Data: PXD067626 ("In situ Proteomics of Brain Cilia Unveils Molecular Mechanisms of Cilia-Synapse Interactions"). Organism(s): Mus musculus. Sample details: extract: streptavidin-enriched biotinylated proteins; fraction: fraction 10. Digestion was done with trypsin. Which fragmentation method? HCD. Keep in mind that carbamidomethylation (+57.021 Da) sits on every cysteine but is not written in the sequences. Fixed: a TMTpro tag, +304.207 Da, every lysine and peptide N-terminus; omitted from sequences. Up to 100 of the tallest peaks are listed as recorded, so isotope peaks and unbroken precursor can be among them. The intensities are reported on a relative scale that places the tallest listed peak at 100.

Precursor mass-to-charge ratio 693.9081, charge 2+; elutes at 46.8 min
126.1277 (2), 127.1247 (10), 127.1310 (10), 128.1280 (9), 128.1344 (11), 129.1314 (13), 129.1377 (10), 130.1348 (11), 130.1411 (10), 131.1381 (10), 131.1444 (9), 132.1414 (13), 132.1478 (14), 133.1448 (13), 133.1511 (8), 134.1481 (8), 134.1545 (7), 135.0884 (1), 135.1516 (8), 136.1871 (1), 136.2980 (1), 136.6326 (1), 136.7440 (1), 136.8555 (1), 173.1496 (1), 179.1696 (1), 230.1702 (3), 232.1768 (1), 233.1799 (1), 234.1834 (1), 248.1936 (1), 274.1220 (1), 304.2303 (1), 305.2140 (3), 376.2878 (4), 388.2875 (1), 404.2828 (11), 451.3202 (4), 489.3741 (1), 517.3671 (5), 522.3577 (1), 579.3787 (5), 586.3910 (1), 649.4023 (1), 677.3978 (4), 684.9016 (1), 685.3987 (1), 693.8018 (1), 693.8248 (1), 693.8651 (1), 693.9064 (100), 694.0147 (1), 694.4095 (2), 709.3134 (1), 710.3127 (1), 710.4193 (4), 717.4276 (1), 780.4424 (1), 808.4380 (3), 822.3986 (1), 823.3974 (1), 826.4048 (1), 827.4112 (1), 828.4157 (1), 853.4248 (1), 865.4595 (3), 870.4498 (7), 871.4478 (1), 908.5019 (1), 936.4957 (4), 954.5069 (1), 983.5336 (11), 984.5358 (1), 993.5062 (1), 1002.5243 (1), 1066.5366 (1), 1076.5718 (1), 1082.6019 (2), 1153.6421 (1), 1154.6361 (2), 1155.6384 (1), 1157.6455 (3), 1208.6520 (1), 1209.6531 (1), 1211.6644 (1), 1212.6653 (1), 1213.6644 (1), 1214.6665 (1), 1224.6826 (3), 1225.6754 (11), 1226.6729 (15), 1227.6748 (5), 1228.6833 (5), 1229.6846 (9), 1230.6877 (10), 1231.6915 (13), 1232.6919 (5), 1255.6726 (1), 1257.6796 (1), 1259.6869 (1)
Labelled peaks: y1 +K 451.3202, y2 +A 522.3577, y3 +G 579.3787, y4 +M 710.4193, y5 +C 870.4498, y6 +I 983.5336, b1 +V 404.2828, b2 +I 517.3671, b3 +C 677.3978, b4 +M 808.4380, b5 +G 865.4595, b6 +A 936.4957, y5-NH3 853.4248, a1 376.2878, a2 489.3741, a3 649.4023, a4 780.4424, a6 908.5019, p-H2O^2 684.9016, p^2 693.9064, int IC 274.1220, whole tag 305.2140, tag reporter 126.1277, tag reporter 127.1247, tag reporter 127.1310, tag reporter 128.1280, tag reporter 128.1344, tag reporter 129.1314, tag reporter 129.1377, tag reporter 130.1348, tag reporter 130.1411, tag reporter 131.1381, tag reporter 131.1444, tag reporter 132.1414, tag reporter 132.1478, tag reporter 133.1448, tag reporter 133.1511, tag reporter 134.1481, tag reporter 134.1545, tag reporter 135.1516, p-H2O^2 M+1 685.3987, p^2 M+1 694.4095, y5 M+1 871.4478, y6 M+1 984.5358
Top hit: VICMGAK
Reliability: 99%
Could also be: none found
Elemental formula: C48[13C]14H109N11[15N]4O15S2 | Bond coverage: 6 of 6 | Protein: Gamma-glutamylcyclotransferase (Ggct, Q9D7X8) | Neutral mass: 1385.802 Da | Residues the ladder does not order: none